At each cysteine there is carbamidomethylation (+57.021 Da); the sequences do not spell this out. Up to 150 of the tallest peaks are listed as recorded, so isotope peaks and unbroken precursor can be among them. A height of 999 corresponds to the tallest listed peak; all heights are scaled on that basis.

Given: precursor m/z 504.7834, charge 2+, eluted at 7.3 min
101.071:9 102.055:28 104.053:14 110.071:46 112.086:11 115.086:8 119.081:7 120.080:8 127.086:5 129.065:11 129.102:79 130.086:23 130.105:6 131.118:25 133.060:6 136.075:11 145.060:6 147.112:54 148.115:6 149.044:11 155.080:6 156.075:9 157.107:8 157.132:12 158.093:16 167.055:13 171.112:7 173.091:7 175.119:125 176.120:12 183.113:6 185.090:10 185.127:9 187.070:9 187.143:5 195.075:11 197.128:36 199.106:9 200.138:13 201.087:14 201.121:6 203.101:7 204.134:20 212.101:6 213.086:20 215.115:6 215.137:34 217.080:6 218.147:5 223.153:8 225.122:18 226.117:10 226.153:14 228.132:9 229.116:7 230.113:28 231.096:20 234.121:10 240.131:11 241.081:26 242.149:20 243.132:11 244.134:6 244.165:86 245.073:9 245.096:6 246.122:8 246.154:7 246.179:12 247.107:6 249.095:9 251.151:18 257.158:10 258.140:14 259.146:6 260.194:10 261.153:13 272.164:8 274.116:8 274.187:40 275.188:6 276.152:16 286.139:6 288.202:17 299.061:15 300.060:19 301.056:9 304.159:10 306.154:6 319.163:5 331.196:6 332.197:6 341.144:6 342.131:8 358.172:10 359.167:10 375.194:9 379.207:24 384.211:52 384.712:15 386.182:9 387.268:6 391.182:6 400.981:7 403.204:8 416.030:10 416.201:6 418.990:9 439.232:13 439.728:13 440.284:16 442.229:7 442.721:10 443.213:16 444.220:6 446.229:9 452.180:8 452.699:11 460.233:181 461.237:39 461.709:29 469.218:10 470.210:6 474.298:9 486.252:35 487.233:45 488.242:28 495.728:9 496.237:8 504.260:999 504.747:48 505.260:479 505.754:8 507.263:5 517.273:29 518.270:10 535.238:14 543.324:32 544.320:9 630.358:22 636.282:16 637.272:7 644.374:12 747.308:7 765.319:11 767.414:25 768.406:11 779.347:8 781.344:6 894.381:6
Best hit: LQHLAANNK (near certain, 99%)
PTMs: none
Molecular formula: C43H73N15O13
Monoisotopic mass: 1007.5512 Da
Intensity explained: 12%
Cleavages seen: 7 of 8
Order not shown by the fragments: L1-Q2
Explained peaks: 147.112 y1, 261.153 y2, 375.194 y3, 446.229 y4, 517.273 y5, 630.358 y6, 767.414 y7, 384.211 y7²⁺, 242.149 b2, 379.207 b3, 129.102 y1-H2O, 130.086 y1-NH3, 358.172 y3-NH3, 439.728 y8-NH3²⁺, 225.122 b2-NH3, 101.071 immonium Q, 110.071 immonium H, 130.105 y1-H2O+i, 148.115 y1+i, 384.712 y7²⁺+i

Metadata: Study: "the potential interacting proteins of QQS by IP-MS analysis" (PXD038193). Species sampled: Arabidopsis thaliana. Recorded for this sample: material: anthers; time: flower stage 12-15; genotype: QQS overexpression (35S:QQS-GFP); extract: anti-GFP immunoprecipitation. Proteolytic enzyme: trypsin. Fragmentation: HCD; instrument: LTQ.